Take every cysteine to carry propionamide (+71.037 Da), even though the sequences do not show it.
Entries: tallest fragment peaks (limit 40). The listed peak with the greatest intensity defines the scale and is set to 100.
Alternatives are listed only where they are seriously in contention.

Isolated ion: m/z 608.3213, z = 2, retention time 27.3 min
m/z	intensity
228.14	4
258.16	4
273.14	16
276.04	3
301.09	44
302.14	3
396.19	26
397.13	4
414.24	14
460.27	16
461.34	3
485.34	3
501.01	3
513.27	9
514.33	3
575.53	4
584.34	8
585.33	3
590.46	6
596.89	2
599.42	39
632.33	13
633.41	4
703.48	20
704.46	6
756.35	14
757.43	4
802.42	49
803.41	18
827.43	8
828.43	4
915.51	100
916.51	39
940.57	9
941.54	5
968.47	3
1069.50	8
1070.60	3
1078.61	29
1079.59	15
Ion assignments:
y2-H2O+ 258.16
a2+ 273.14
y2+ 276.04
b2+ 301.09
b3-H2O+ 396.19
b3-H2O+ iso1 397.13
b3+ 414.24
y4+ 460.27
y4+ iso1 461.34
a4+ 485.34
b4+ 513.27
b4+ iso1 514.33
b5+ 584.34
b5+ iso1 585.33
precursor-H2O++ 599.42
y6+ 632.33
y6+ iso1 633.41
y7+ 703.48
y7+ iso1 704.46
b7+ 756.35
b7+ iso1 757.43
y8+ 802.42
y8+ iso1 803.41
b8+ 827.43
b8+ iso1 828.43
y9+ 915.51
y9+ iso1 916.51
b9+ 940.57
b9+ iso1 941.54
b10+ 1069.50
b10+ iso1 1070.60
y10+ 1078.61
y10+ iso1 1079.59
First choice: HYIVAGDAIEK
Confidence: 0.99
Modified residues: none
Chemical formula: C55H86N14O17
Calculated mass: 1214.6295 Da
Precursor error: -1.2 ppm
Matched intensity: 95%
Backbone bonds with an ion: 9 of 10
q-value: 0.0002
Stretches of unproven order: G6-D7

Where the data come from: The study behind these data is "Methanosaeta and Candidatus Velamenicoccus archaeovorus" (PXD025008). The peptides come from proteins digested with trypsin. Measured on LTQ Orbitrap Velos (CID). MS2 resolution: low (0.5 m/z tolerance).